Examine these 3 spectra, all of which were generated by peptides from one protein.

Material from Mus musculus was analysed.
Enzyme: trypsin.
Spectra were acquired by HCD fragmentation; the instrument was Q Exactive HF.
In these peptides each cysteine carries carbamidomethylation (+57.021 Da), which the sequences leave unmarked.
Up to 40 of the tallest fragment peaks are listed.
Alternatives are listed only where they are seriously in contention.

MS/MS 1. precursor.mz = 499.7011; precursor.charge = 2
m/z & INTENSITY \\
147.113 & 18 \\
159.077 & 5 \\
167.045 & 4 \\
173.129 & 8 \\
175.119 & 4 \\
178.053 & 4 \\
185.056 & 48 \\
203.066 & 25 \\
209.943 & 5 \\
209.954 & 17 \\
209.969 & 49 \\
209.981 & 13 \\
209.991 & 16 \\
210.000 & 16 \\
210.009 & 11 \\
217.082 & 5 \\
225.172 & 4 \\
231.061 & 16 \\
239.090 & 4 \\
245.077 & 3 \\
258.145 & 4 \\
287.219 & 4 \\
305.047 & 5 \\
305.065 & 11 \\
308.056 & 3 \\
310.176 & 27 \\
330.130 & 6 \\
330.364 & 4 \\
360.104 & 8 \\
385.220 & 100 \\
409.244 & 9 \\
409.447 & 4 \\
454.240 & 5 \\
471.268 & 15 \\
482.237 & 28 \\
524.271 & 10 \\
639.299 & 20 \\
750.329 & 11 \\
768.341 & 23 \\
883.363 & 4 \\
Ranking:
- DDEDDVYK (prob. 99%)
Assigned peaks:
- 147.113: y1
- 203.066: a2
- 231.061: b2
- 310.176: y2
- 330.130: DDV internal
- 360.104: b3
- 409.244: y3
- 524.271: y4
- 639.299: y5
- 750.329: y6-H2O
- 768.341: y6
- 883.363: y7

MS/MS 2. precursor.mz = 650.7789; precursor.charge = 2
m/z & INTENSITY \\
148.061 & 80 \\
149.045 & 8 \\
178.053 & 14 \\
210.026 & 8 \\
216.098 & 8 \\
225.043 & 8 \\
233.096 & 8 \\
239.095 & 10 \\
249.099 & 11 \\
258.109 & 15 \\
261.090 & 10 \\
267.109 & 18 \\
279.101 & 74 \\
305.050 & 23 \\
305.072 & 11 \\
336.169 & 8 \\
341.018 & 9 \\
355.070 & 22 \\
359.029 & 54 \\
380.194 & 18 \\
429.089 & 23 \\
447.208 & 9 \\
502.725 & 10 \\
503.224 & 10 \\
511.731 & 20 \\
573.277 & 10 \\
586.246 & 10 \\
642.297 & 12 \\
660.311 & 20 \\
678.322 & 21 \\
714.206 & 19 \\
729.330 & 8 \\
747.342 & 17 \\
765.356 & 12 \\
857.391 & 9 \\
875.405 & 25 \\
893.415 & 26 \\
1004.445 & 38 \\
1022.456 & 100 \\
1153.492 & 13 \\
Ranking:
- EHLGPGSSQEME (prob. 99%)
Assigned peaks:
- 148.061: y1
- 216.098: SQ internal
- 249.099: b2-H2O
- 258.109: QE internal
- 261.090: y2-H2O
- 267.109: b2
- 279.101: y2
- 380.194: b3
- 447.208: b9(2+)
- 502.725: b10-H2O(2+)
- 503.224: b10-H2O(2+)+i
- 511.731: b10(2+)
- 573.277: b6-H2O
- 586.246: PGSSQE internal
- 660.311: b7-H2O
- 678.322: b7
- 747.342: b8-H2O
- 765.356: b8
- 875.405: b9-H2O
- 893.415: b9
- 1004.445: b10-H2O
- 1022.456: b10
- 1153.492: b11

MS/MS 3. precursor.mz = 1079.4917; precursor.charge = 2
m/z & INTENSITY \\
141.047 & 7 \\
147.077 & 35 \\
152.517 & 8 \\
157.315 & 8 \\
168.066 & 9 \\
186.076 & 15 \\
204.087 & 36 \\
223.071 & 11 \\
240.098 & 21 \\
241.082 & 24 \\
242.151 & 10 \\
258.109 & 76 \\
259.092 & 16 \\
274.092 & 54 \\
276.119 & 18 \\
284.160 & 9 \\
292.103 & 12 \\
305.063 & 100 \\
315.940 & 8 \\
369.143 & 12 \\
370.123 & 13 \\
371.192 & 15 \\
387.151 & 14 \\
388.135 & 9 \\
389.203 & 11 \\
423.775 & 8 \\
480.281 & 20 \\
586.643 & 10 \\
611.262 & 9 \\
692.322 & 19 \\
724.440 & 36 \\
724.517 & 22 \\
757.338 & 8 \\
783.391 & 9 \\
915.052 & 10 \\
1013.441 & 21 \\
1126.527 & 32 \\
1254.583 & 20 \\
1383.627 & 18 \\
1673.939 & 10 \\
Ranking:
- VPSPVSSEDDLQEEEQLEQ (prob. 99%)
Assigned peaks:
- 147.077: y1
- 258.109: y2-H2O
- 259.092: y2-NH3
- 276.119: y2
- 284.160: b3
- 369.143: QEE-H2O internal
- 370.123: EEE-H2O internal
- 371.192: y3-H2O
- 387.151: QEE internal
- 388.135: EEE internal
- 389.203: y3
- 480.281: b5
- 757.338: y6-H2O
- 783.391: b8
- 1013.441: b10
- 1126.527: b11
- 1254.583: b12
- 1383.627: b13

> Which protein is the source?
Secretogranin-2 (Scg2, Q03517).

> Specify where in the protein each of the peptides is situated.
DDEDDVYK (230-237), VPSPVSSEDDLQEEEQLEQ (527-545), EHLGPGSSQEME (549-560).

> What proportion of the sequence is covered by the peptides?
They cover 6% of the protein, 39 of its 617 residues.